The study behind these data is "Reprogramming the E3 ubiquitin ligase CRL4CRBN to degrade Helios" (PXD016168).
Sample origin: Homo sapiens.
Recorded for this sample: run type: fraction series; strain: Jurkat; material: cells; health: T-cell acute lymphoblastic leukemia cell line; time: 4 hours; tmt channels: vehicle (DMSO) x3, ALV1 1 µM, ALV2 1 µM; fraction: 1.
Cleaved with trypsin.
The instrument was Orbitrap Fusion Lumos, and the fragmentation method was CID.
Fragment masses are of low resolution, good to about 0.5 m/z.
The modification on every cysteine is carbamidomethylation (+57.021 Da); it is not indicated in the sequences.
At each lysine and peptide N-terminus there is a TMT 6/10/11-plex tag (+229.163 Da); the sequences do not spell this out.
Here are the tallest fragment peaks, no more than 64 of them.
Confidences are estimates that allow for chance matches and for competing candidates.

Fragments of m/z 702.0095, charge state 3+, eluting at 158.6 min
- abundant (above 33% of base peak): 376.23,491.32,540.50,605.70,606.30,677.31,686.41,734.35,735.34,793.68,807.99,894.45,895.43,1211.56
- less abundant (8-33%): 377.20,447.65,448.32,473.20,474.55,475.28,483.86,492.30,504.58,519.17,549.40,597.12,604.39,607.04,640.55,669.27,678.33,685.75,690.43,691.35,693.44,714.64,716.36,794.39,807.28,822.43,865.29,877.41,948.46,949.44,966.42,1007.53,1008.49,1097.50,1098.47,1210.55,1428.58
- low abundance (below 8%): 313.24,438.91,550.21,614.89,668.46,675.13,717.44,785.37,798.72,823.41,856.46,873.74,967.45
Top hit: GM[Oxidation]GLSMGSMICGWDK - 70% or GMGLSM[Oxidation]GSMICGWDK - 30%
These differ only in where the modification sits.
Protein's organism: Homo sapiens
Matched peaks (first sequence): 376.23 y1; 377.20 y1 iso1; 447.65 y5^2; 473.20 b3-18 or y2-18; 483.86 b8^2; 491.32 y2; 492.30 y2 iso1; 540.50 b9-18^2; 549.40 b9^2; 604.39 b4; 605.70 b10^2; 677.31 y3; 678.33 y3 iso1; 685.75 b11^2; 714.64 b12^2; 716.36 y4-18; 734.35 y4; 735.34 y4 iso1; 794.39 a6; 807.28 b13^2 or y12^2; 822.43 b6; 823.41 b6 iso1; 865.29 b14^2; 877.41 y5-17; 894.45 y5; 948.46 b8-18; 949.44 b8-18 iso1; 966.42 b8; 967.45 b8 iso1; 1007.53 y6; 1097.50 b9; 1210.55 b10